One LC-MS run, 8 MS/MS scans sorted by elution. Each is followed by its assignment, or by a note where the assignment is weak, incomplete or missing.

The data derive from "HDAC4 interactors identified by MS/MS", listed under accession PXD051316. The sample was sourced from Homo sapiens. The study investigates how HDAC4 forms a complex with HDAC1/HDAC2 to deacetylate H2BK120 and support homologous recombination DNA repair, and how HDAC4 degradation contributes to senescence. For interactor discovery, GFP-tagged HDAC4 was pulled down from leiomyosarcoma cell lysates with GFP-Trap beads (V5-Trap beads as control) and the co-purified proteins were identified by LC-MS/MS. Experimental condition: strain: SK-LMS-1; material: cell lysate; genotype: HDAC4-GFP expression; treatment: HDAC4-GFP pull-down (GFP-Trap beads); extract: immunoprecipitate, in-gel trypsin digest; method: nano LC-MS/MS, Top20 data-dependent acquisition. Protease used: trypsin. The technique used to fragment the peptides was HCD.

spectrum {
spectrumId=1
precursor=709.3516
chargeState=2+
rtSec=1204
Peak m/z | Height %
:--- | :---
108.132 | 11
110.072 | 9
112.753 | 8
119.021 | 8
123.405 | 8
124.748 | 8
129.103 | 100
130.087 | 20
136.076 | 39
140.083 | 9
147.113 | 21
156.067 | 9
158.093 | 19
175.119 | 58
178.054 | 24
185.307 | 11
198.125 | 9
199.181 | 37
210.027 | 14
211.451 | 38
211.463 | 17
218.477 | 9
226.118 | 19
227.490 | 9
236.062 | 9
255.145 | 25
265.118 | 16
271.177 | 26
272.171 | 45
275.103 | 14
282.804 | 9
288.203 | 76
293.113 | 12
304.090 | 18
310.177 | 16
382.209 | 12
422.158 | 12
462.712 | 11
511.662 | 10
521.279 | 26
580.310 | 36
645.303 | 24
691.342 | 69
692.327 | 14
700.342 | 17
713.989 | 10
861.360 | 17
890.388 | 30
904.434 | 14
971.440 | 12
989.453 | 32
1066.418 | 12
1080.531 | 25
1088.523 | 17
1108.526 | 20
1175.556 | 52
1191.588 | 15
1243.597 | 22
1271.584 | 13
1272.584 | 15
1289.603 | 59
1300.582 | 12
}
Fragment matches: y1-18 at 129.103, y12 at 1289.603, y11 at 1175.556, Y immonium at 136.076, y9 at 989.453, y8 at 890.388, a11 at 1080.531, y12^2+ at 645.303, a12 at 1243.597, y1 at 147.113, y1-17 at 130.087, b11 at 1108.526, b2-17 at 226.118, y10 at 1088.523, precursor-18^2+ at 700.342, y2 at 310.177, y12-17 at 1272.584, b12 at 1271.584, y9-18 at 971.440
Putative peptide: KNSVVEASEAAYK with a sodium ion in place of a proton (+21.982 Da) (unlocalised) 0.90
Observed mass: 1416.689 Da

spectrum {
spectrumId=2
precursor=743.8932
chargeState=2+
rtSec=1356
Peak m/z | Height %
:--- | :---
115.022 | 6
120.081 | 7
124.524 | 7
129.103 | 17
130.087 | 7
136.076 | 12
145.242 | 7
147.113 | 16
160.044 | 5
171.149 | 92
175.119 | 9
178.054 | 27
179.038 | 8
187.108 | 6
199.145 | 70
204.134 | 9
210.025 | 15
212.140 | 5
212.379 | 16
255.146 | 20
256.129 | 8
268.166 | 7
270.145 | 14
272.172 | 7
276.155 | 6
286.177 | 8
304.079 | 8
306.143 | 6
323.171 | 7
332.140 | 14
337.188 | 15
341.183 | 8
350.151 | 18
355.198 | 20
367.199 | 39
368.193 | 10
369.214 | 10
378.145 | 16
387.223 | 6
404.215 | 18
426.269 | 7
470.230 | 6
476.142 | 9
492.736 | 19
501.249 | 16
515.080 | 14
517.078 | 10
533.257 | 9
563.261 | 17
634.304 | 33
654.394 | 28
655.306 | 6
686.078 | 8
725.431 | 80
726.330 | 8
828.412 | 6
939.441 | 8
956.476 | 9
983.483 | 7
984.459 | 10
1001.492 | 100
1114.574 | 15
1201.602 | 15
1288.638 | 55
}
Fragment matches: y9 at 1001.492, a2 at 171.149, b2 at 199.145, y12 at 1288.638, y6 at 634.304, b4-18 at 355.198, y9-17^2+ at 492.736, y4 at 404.215, y1-18 at 129.103, y1 at 147.113, y9^2+ at 501.249, y11 at 1201.602, y10 at 1114.574, internal-E[Dehydrated]QK at 368.193, y9-17 at 984.459, y5 at 533.257, b3 at 286.177, y1-17 at 130.087, y9-18 at 983.483, b3-18 at 268.166, internal-VSSI at 387.223, internal-VS at 187.108, y2 at 276.155
Putative peptide: VVSSIE[Dehydrated]QKTEGAEK 0.65
Observed mass: 1485.772 Da

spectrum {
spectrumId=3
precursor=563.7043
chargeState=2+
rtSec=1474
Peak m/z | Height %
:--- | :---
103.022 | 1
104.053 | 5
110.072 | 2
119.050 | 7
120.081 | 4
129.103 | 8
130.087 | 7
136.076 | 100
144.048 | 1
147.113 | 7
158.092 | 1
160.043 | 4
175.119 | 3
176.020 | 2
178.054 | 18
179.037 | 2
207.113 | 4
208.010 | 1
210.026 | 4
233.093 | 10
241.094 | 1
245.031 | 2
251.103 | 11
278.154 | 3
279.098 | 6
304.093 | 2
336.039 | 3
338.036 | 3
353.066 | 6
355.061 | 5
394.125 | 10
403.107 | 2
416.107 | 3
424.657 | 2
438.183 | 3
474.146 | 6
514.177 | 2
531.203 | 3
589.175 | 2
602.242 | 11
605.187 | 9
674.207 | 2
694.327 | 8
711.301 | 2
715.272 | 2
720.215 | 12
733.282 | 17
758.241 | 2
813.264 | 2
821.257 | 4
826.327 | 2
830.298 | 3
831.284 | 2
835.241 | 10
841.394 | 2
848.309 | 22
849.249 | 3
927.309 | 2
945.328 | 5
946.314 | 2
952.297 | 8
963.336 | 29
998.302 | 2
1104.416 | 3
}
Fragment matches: none
Putative peptide: none found
Observed mass: 1125.394 Da

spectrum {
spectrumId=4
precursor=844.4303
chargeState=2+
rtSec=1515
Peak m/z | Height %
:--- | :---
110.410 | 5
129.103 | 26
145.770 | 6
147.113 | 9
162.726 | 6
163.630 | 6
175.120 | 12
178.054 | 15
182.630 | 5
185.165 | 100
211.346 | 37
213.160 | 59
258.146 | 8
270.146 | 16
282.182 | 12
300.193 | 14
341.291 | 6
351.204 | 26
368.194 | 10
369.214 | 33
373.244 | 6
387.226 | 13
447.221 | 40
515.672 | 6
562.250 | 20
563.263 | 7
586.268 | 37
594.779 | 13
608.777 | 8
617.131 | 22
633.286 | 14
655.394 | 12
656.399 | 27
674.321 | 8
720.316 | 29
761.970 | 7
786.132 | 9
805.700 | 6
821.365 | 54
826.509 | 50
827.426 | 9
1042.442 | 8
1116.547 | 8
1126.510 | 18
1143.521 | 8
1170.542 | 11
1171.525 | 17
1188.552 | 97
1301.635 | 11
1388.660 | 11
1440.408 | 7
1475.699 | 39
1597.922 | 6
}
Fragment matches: a2 at 185.165, y11 at 1188.552, b2 at 213.160, y8 at 821.365, y4 at 447.221, y14 at 1475.699, y11-17^2+ at 586.268, b4-18 at 369.214, y7 at 720.316, y1-18 at 129.103, y5 at 562.250, y11-17 at 1171.525, b3 at 300.193, y6 at 633.286, y11^2+ at 594.779, b4 at 387.226, b3-18 at 282.182, y13 at 1388.660, y11-18 at 1170.542, y12 at 1301.635, internal-E[Dehydrated]QK at 368.194, y1 at 147.113, y2-18 at 258.146
Putative peptide: VISSIE[Dehydrated]QKTSADGNEK 0.60
Observed mass: 1686.846 Da

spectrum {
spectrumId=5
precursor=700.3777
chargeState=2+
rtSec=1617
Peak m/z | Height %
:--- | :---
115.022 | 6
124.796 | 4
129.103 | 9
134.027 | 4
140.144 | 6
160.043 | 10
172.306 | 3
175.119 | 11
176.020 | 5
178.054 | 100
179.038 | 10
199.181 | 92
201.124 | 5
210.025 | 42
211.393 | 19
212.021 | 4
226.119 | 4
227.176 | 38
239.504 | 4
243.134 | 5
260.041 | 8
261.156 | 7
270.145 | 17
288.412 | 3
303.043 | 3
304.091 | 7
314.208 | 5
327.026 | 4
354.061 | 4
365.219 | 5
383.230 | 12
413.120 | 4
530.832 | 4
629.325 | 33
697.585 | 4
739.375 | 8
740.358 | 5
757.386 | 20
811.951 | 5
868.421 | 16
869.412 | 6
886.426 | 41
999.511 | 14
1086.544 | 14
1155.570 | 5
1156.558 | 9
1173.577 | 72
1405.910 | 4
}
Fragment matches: a2 at 199.181, y10 at 1173.577, y7 at 886.426, b2 at 227.176, y5 at 629.325, y6 at 757.386, y7-18 at 868.421, y8 at 999.511, y9 at 1086.544, b4-18 at 383.230, y10-17 at 1156.558, y1-18 at 129.103, y6-18 at 739.375, y2 at 261.156, b3 at 314.208, internal-IS at 201.124, y10-18 at 1155.570, internal-IE at 243.134, y6-17 at 740.358
Putative peptide: IISSIEQKE[Dehydrated]ENK 0.35; IISSIEQKEE[Dehydrated]NK 0.35
Observed mass: 1398.741 Da

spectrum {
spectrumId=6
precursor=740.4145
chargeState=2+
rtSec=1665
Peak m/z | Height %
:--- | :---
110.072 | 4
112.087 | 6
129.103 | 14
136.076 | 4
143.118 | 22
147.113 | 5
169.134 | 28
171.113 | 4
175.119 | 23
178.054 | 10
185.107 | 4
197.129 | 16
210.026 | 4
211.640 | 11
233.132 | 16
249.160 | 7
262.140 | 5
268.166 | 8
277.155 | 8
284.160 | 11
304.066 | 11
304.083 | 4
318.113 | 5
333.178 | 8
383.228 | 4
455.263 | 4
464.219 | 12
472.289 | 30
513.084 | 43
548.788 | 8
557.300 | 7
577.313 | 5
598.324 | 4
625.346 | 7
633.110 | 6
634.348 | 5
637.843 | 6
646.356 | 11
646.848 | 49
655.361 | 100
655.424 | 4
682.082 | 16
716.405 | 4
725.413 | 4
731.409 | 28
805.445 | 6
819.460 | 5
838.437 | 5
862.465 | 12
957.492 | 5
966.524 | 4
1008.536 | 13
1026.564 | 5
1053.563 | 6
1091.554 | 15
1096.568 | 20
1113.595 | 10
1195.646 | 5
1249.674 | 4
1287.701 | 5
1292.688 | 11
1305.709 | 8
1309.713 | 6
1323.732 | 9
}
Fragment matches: y12^2+ at 655.361, y12-17^2+ at 646.848, y4 at 472.289, internal-PV-28 at 169.134, precursor-18^2+ at 731.409, y1 at 175.119, a2 at 143.118, y10-17 at 1096.568, internal-PV at 197.129, b10 at 1008.536, y8-17 at 862.465, internal-PVS at 284.160, y12-17 at 1292.688, y12-18^2+ at 646.356, y10 at 1113.595, y10-17^2+ at 548.788, b3 at 268.166, b13 at 1305.709, y10^2+ at 557.300, R-17 immonium at 112.087, y12 at 1309.713, y7-17 at 805.445, y11-17 at 1195.646, y9 at 1026.564, b13-18 at 1287.701, y4-17 at 455.263, b2 at 171.113, H immonium at 110.072, y11-17^2+ at 598.324
Putative peptide: GIPVSFGGHRPLSR 0.90
Monoisotopic mass: 1478.8106 Da
Bonds covered: 6 of 13
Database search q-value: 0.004
Observed mass: 1478.814 Da

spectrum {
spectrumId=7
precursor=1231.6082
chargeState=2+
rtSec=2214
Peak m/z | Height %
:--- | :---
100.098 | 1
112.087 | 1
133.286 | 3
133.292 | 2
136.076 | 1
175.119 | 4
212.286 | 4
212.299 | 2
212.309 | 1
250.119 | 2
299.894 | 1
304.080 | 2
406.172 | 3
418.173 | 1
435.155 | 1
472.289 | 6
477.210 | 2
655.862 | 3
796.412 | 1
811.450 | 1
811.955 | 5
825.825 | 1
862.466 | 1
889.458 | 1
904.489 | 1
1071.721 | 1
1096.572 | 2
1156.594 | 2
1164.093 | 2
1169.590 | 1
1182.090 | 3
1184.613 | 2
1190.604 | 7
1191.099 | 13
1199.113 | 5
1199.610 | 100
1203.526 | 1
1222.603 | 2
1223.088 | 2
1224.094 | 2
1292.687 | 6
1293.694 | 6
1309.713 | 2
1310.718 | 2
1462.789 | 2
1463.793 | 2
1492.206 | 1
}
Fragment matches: precursor-64^2+ isotope at 1199.610, y12-17 isotope at 1293.694, y4 at 472.289, y12-17 at 1292.687, precursor-64^2+ at 1199.113, y16^2+ isotope at 811.955, y1 at 175.119, b3 at 406.172, precursor-17^2+ at 1222.603, b4 at 477.210, y12 isotope at 1310.718, y14-17 isotope at 1463.793, a2 at 250.119, y14-17 at 1462.789, y12 at 1309.713, y10-17 at 1096.572, y16^2+ at 811.450, R-17 immonium at 112.087, Y immonium at 136.076, y8-17 at 862.466
Putative peptide: NYQASM[Oxidation]EAAGIPVSFGGHRPLSR picked at isotope +1 0.90
Monoisotopic mass: 2460.1968 Da
Bonds covered: 6 of 22
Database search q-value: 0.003
Observed mass: 2461.202 Da (M+1 peak)

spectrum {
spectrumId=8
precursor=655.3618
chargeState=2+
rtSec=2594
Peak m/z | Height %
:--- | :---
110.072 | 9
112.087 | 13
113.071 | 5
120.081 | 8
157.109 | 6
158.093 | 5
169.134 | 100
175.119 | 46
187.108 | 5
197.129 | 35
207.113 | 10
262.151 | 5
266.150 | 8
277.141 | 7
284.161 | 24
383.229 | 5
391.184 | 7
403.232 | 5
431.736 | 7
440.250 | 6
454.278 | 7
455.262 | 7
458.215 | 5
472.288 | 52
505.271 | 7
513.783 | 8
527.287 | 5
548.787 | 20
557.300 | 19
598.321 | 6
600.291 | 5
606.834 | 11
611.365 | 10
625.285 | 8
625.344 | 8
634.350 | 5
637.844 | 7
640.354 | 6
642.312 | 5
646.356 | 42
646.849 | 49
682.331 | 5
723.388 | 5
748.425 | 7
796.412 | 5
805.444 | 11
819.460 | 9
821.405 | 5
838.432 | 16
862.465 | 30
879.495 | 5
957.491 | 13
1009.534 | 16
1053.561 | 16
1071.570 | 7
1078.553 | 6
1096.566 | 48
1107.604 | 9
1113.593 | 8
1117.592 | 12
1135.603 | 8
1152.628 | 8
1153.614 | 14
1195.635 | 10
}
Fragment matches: a2 at 169.134, y4 at 472.288, precursor-17^2+ at 646.849, y10-17 at 1096.566, y1 at 175.119, precursor-18^2+ at 646.356, b2 at 197.129, y8-17 at 862.465, b3 at 284.161, y10-17^2+ at 548.787, y10^2+ at 557.300, y9-17 at 1009.534, b8 at 838.432, R-17 immonium at 112.087, b11-18 at 1117.592, y7-17 at 805.444, y11^2+ at 606.834, y11-17 at 1195.635, y5-17 at 611.365, H immonium at 110.072, a11 at 1107.604, b3-18 at 266.150, b11 at 1135.603, y10 at 1113.593, F immonium at 120.081, y9^2+ at 513.783, y4-17 at 455.262, y8-17^2+ at 431.736, y9-17^2+ at 505.271, y6-17 at 748.425, y4-18 at 454.278, y11-17^2+ at 598.321, y1-18 at 157.109, y8^2+ at 440.250, y2 at 262.151, b7 at 682.331, internal-VS at 187.108, y8 at 879.495, y1-17 at 158.093, b8-17 at 821.405, y6^2+ at 383.229
Putative peptide: PVSFGGHRPLSR 0.99
Monoisotopic mass: 1308.7051 Da
Bonds covered: 9 of 11
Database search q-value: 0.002
Observed mass: 1308.709 Da